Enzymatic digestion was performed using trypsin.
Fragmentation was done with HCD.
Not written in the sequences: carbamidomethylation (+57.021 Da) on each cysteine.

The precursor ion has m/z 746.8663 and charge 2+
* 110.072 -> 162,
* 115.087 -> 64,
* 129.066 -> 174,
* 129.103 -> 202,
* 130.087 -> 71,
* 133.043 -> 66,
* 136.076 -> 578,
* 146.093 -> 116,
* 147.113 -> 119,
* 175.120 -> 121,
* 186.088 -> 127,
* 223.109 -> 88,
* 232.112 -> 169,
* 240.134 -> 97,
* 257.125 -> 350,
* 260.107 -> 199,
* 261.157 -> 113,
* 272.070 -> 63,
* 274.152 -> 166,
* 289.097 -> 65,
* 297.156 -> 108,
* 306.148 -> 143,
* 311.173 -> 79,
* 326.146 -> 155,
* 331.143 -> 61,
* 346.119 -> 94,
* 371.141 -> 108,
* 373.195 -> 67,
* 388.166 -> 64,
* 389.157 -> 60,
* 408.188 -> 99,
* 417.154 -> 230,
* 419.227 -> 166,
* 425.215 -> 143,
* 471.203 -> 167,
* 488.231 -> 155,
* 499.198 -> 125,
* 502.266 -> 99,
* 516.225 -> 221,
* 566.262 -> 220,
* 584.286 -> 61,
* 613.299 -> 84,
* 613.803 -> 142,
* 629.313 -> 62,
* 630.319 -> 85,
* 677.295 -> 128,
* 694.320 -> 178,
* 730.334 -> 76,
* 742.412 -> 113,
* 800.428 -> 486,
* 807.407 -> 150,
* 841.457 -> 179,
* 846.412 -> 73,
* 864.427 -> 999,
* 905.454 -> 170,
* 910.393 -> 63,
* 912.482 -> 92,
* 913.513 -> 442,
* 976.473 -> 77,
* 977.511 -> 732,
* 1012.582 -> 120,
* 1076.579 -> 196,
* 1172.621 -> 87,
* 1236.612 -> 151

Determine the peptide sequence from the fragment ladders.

The neutral mass is 1491.718 Da for the 2+ precursor at m/z 746.8663.

y series from the C-terminal end, starting value H2O + H+ (19.018):
y1 147.113: +128.095 = K
y2 261.157: +114.044 = N
y4 419.227: +158.070 = maybe A + S, or G + T; order not shown
y5 566.262: +147.035 = M(+15.99)
y6 694.320: +128.058 = Q
y7 807.407: +113.087 = L/I
y8 864.427: +57.020 = G
y9 977.511: +113.084 = L/I
y10 1076.579: +99.068 = V
y11 1236.612: +160.033 = C(+57.02)
Taking the last y ion from MH+ leaves 256.11 = maybe Q + Q

b series, read from the N-terminus, beginning at a proton (1.007):
b? 129.066: +128.059 = maybe Q, or A + G; order not shown
b? 257.125: +128.059 = Q
b? 417.154: +160.029 = C(+57.02)
b? 516.225: +99.071 = V
b? 629.313: +113.088 = L/I

Putting the steps together: [gap 128.059]QCVLGLQM(+15.99)[gap 158.070]NK. This is not a full sequence. I and L are not distinguished.

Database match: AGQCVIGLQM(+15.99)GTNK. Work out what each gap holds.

Gap 128.059 -> AG (128.059)
Gap 158.070 -> GT (158.069)
Whole peptide: calculated 1491.717 Da, measured 1491.718.

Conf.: 0.99
Ion assignments: 147.11 = y(1); 261.16 = y(2); 419.23 = y(4); 566.26 = y(5); 694.32 = y(6); 807.41 = y(7); 864.43 = y(8); 977.51 = y(9); 1076.58 = y(10); 1236.61 = y(11); 129.07 = b(2); 257.13 = b(3); 417.15 = b(4); 516.23 = b(5); 629.31 = b(6); 129.10 = y(1)-H2O; 130.09 = y(1)-NH3; 502.27 = y(5)-CH4SO; 630.32 = y(6)-CH4SO; 677.30 = y(6)-NH3; 800.43 = y(8)-CH4SO; 846.41 = y(8)-H2O; 913.51 = y(9)-CH4SO; 1012.58 = y(10)-CH4SO; 499.20 = b(5)-NH3; 488.23 = a(5); 186.09 = int(GQ); 232.11 = int(CV-CO); 260.11 = int(CV); 289.10 = int(QC); 346.12 = int(GQC); 388.17 = int(QCV); 133.04 = C(cam) immonium